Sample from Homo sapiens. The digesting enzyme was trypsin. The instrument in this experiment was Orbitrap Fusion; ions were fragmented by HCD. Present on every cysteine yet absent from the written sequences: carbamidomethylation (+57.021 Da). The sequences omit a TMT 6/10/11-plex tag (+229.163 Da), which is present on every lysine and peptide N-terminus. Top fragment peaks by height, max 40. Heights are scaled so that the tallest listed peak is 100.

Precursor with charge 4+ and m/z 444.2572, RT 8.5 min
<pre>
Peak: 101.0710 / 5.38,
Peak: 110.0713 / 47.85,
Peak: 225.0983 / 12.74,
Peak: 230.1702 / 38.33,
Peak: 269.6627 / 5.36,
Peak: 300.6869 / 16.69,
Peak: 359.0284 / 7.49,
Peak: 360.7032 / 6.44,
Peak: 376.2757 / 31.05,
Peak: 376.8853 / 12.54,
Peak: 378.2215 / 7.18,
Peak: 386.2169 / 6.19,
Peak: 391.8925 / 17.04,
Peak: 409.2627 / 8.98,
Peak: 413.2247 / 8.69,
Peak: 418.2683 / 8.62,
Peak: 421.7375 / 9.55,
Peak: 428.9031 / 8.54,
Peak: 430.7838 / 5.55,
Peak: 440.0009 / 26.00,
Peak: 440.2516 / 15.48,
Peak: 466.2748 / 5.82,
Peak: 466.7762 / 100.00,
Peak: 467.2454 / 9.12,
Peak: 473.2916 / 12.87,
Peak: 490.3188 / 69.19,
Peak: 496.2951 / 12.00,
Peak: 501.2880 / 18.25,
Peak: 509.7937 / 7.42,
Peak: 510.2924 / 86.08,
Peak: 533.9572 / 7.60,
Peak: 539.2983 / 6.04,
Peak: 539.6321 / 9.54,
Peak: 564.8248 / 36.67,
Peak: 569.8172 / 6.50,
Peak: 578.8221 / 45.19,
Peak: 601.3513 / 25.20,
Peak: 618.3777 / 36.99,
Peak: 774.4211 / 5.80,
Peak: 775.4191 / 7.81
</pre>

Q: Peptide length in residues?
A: It contains 9 residues.

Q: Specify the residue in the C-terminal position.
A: Lysine, symbol K.

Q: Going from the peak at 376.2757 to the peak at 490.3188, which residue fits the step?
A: Measured gap 114.0431 versus residue mass 114.0429: a match to asparagine (N).

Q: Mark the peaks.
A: y1 +K (376.2757), y2 +N (490.3188), y3 +Q (618.3777), y4^2 +H (378.2215), y5^2 +S (421.7375), b3^2 +ETK (409.2627), b4^2 +N[Deamidated] (466.7762), b5^2 +S (510.2924), b6^2 +H (578.8221), b6^3 (386.2169), b7^3 +Q (428.9031), y2-17 (473.2916), y3-17 (601.3513), y5-17^2 (413.2247), b5-18^2 (501.2880), b6-18^2 (569.8172), p-17^4 (440.0009), internal SH (225.0983), imm(Q) (101.0710), imm(H) (110.0713), cleaved tag (230.1702), p-17^4 isotope (440.2516)

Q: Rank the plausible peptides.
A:
1. ETKN[Deamidated]SHQNK - 98%

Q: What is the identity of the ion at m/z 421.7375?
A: The peak at m/z 421.7375 is assigned to y5^2, which represents the last 5 residues (SHQNK), charge 2+.